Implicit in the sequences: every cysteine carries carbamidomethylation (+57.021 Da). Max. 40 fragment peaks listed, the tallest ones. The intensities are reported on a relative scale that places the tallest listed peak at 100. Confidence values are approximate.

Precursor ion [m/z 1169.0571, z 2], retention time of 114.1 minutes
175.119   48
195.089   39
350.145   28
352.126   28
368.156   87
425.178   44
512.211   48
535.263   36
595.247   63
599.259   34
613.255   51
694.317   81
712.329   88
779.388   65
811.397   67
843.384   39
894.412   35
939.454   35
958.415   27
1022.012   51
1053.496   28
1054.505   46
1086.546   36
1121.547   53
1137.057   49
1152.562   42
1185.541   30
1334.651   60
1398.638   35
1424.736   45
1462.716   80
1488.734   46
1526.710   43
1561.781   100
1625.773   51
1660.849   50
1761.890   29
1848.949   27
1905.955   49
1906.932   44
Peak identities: 175.12 y1 +R; 599.26 y5; 843.38 y7 +MI; 958.42 y8 +D; 1185.54 y10 +NI; 1398.64 y12 +NV; 1526.71 y13 +Q; 368.16 b3 +TEH; 425.18 b4 +G; 512.21 b5 +S; 613.26 b6 +T; 712.33 b7 +V; 811.40 b8 +V; 939.45 b9 +Q; 1053.50 b10 +N; 1152.56 b11 +V; 1625.77 b15; 535.26 y5-CH4SO; 779.39 y7-CH4SO; 894.41 y8-CH4SO; 1121.55 y10-CH4SO; 1334.65 y12-CH4SO; 1462.72 y13-CH4SO; 1561.78 y14-CH4SO; 1660.85 y15-CH4SO; 1761.89 y16-CH4SO; 1905.96 y18-CH4SO; 350.15 b3-H2O; 595.25 b6-H2O; 694.32 b7-H2O; 1137.06 p-CH4SO(2+); 195.09 int. HG
Matches:
  TEHGSTVVQNVNIDMIYGGM[Oxidation]R (fairly confident, 95%)
Modified residues: oxidation on M20
Calculated mass: 2336.0889 Da
Mass error: +4.6 ppm
Intensity explained: 83%
Cleavages seen: 14 of 20
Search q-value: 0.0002
Organism: Caenorhabditis elegans
Stretches of unproven order: T1-H3, N12-I13, Y17-M20

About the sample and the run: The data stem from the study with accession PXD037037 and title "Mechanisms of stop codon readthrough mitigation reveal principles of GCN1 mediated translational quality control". Species in the dataset: Caenorhabditis elegans and Homo sapiens. Digestion enzyme: trypsin. Fragmentation: HCD; instrument: Q Exactive HF.